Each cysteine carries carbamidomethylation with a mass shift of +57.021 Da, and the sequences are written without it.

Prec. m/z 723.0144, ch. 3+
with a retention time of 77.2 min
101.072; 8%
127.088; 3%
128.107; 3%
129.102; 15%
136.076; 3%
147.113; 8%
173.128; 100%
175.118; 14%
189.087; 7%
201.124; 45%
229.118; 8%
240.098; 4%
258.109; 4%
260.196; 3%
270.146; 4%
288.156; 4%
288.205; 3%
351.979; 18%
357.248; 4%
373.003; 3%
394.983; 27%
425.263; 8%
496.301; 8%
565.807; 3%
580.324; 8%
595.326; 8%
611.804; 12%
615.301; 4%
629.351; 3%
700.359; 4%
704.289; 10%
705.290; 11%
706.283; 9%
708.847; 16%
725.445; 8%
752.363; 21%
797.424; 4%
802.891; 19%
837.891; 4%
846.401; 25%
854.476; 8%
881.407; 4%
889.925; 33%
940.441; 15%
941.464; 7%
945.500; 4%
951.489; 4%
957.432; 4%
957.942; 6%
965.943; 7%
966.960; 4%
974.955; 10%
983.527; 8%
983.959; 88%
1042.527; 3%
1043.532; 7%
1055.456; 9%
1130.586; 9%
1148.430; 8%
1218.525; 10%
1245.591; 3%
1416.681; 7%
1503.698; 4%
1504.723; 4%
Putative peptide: TVSTSSTSGNDFEETKAHIR, confident
Theoretical neutral mass: 2166.0189 Da
Precursor mass error: +1.1 ppm
Intensity explained: 64%
Protein: Protein Shroom3 (SHROOM3, Q8TF72)
Position in protein: 814-833
Taxon: Homo sapiens
Precursor neutral mass: 2166.021 Da
Residues whose order the peaks leave open: T1-V2, G9-D11, T15-K16
Assigned peaks: a2 (173.128) | y1 (175.118) | int ST (189.087) | b2 (201.124) | b3-H2O (270.146) | b3 (288.156) | y2 (288.205) | y3 (425.263) | y4 (496.301) | y9^2 (565.807) | y12^2 (708.847) | y6 (725.445) | y13^2 (752.363) | y14^2 (802.891) | y15-NH3^2 (837.891) | y15^2 (846.401) | y7 (854.476) | y16-NH3^2 (881.407) | y16^2 (889.925) | y17^2 (940.441) | y18-H2O^2 (974.955) | y8 (983.527) | y18^2 (983.959) | y9 (1130.586) | y12 (1416.681) | y13 (1503.698)

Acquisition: The sample material stems from Homo sapiens. The sample: strain: HCC1143; material: cells; extract: HLA class I bound peptides (immunoprecipitation); method: Q Exactive. Fragmented by HCD.